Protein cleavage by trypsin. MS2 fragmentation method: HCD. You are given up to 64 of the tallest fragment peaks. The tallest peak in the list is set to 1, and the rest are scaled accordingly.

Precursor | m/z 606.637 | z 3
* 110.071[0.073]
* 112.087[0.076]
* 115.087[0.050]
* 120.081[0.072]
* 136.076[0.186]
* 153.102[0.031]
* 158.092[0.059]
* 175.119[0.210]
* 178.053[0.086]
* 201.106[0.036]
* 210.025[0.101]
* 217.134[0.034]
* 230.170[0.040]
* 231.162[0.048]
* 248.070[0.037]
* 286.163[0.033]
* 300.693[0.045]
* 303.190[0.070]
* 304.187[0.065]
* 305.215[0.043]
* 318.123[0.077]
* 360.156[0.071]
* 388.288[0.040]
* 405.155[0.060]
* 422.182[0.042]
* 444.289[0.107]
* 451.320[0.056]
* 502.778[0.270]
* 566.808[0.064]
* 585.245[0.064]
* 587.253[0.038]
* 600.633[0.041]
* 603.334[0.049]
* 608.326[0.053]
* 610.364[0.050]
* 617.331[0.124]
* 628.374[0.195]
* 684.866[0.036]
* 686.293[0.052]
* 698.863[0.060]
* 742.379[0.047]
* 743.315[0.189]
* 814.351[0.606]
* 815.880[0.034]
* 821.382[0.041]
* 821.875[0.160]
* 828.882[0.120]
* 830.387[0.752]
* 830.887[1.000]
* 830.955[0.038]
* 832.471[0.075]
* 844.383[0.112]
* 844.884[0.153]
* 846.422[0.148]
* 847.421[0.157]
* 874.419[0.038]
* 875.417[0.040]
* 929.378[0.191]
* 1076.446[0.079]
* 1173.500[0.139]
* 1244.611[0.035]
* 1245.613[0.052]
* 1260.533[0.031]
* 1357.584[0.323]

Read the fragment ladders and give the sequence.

Precursor neutral mass is 1816.889 Da (m/z 606.637, charge state 3+).

From the C-terminus, the y series, with water plus one proton (19.018) as its origin:
y1 175.119: +156.101 = R
y3 422.182: +247.063 = a gap that may be C(+57.02) + S (this step gives no order)
y4 585.245: +163.063 = Y
y5 686.293: +101.048 = T
y6 743.315: +57.022 = G
y7 814.351: +71.036 = A
y8 929.378: +115.027 = D
y9 1076.446: +147.068 = F
y10 1173.500: +97.054 = P
y11 1260.533: +87.033 = S
y12 1357.584: +97.051 = P
Taking the last y ion from MH+ leaves 460.31 = R with the terminal +304.21

These singly charged ions give only part of the sequence: (+304.21)-RPSPFDAGTY{247.063}R.

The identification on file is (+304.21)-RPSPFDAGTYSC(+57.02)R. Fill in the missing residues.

Gap 247.063 -> SC(+57.02) (247.063)
Peptide mass: 1816.885 Da (calculated).

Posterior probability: 99%
Fragment assignments:
112.087 Imm-R-NH3
120.081 Imm-F
136.076 Imm-Y
158.092 y1-NH3
175.119 y1
231.162 b1^2
248.070 internal SC(+57.02)
305.215 whole tag
318.123 y2-NH3
360.156 internal PFD
405.155 y3-NH3
422.182 y3
502.778 b6^2
566.808 b8^2
585.245 y4
587.253 y10^2
600.633 p-H2O^3
608.326 b9-H2O^2
617.331 b9^2
628.374 b3-NH3
686.293 y5
698.863 b10^2
742.379 b11^2
743.315 y6
814.351 y7
929.378 y8
1076.446 y9
1173.500 y10
1260.533 y11
1357.584 y12